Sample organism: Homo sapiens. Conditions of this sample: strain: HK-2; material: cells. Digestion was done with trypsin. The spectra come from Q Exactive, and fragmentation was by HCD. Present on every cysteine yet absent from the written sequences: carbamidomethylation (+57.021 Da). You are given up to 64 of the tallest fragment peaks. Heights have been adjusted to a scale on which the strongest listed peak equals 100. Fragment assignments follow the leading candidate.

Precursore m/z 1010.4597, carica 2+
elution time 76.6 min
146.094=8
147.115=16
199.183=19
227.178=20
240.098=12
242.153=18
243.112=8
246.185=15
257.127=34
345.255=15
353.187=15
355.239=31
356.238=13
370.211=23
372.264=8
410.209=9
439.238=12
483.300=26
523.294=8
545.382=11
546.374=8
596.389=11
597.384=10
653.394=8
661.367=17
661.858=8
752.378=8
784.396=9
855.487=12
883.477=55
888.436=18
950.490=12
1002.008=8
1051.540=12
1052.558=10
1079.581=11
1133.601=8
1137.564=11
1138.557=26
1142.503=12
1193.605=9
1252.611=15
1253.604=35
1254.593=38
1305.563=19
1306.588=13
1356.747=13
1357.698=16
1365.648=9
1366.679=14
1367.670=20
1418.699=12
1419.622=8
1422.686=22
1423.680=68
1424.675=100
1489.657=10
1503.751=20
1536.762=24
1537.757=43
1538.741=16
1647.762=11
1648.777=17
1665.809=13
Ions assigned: 1305.563 (y11+), 147.115 (y1+), 1142.503 (b10+), 1489.657 (y13+)
Best candidate: SAADWALYTYEDGSDDLK (confidence 30%)